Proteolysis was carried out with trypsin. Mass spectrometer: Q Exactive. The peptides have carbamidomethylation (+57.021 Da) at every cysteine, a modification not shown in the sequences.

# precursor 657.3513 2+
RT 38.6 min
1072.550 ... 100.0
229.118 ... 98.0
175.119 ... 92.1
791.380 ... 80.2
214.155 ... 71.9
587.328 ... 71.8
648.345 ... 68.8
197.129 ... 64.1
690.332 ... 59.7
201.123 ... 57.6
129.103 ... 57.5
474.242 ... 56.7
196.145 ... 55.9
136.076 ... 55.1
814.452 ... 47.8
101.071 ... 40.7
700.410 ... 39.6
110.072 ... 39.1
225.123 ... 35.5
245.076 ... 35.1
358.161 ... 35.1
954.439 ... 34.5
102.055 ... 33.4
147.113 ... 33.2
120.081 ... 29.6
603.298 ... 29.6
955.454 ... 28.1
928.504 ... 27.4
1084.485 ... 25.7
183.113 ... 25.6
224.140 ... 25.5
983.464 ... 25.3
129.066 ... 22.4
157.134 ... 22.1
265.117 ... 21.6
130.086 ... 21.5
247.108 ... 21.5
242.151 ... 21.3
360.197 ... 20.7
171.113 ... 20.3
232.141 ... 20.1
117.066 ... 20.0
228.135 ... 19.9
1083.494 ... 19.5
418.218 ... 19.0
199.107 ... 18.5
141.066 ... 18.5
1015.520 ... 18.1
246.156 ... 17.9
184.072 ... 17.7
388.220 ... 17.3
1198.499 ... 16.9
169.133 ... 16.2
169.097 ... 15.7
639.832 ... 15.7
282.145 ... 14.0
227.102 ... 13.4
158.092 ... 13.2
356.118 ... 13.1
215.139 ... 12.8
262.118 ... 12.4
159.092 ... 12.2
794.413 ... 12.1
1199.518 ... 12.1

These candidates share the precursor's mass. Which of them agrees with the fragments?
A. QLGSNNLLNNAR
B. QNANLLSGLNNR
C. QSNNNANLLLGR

Answer A: QLGSNNLLNNAR.

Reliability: secure, 99%
Assignments:
* 101.07 = a1
* 158.09 = y1-NH3
* 175.12 = y1
* 214.16 = a2
* 224.14 = b2-H2O
* 225.12 = b2-NH3
* 242.15 = b2
* 246.16 = y2
* 282.15 = b3-NH3
* 360.20 = y3
* 474.24 = y4
* 587.33 = y5
* 648.35 = precursor-H2O²⁺
* 700.41 = y6
* 814.45 = y7
* 928.50 = y8
* 1015.52 = y9
* 1072.55 = y10